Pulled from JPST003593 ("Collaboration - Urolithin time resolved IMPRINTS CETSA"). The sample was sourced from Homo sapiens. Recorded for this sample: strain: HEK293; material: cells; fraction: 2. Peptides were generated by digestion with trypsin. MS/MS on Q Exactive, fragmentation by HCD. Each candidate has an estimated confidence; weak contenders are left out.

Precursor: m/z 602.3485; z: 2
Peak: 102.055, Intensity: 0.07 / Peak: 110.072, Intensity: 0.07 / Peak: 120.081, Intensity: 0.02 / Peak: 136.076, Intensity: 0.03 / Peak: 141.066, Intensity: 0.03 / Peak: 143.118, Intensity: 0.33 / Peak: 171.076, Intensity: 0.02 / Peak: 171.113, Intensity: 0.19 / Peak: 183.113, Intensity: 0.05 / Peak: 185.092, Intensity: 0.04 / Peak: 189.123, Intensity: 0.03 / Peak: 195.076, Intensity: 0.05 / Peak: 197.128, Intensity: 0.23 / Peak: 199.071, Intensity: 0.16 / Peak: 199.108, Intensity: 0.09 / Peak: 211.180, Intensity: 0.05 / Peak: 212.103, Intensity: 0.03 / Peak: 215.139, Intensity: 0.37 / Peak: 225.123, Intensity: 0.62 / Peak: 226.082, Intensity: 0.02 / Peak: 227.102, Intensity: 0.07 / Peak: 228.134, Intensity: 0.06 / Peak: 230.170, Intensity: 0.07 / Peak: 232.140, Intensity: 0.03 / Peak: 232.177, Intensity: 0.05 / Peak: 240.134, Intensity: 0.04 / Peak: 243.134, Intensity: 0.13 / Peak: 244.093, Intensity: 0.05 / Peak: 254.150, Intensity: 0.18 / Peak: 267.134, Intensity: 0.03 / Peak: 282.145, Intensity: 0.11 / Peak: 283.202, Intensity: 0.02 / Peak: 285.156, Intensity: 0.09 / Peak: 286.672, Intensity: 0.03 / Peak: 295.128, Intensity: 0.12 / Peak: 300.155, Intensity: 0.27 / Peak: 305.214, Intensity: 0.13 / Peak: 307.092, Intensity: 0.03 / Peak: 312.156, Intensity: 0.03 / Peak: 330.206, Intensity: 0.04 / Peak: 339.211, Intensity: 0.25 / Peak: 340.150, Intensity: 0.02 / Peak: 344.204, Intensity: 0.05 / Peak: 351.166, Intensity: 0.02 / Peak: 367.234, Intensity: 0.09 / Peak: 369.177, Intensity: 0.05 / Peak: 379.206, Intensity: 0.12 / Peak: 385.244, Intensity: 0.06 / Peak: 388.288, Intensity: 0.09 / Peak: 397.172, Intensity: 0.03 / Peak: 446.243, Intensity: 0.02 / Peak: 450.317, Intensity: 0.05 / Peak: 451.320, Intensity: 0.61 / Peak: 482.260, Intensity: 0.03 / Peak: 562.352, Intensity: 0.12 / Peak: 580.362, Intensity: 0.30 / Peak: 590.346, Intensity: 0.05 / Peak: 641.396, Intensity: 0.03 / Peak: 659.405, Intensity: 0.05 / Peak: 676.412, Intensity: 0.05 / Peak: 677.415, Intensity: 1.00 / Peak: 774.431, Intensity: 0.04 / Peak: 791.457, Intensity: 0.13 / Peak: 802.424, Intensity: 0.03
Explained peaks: {"y3": 677.42, "b2-H2O": 225.12, "y1": 451.32, "a2": 215.14, "internal LG-CO": 143.12, "y2": 580.36, "b3": 300.16, "internal LG": 171.11, "b2": 243.13, "y4": 791.46, "cleaved tag": 305.21, "y2-H2O": 562.35, "b3-H2O": 282.15, "internal GLN": 285.16, "internal PE-CO": 199.11, "internal PE": 227.10, "a1": 102.06, "internal LN": 228.13, "y3-H2O": 659.41, "y4-NH3": 774.43, "internal NP": 212.10}
Match: ELGLNPEK[+304.2071]
Conf.: 99%
Modified residues: a TMTpro tag on K8 | Elemental formula: C47[13C]7H91N11[15N]2O17 | Monoisotopic mass: 1202.6831 Da | Error: -0.6 ppm | Explained intensity: 65% | Bond coverage: 6 of 7 | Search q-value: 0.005 | Protein match: Acetyl-CoA acetyltransferase, cytosolic (ACAT2, Q9BWD1) | Taxon: Homo sapiens | Neutral mass: 1202.682 Da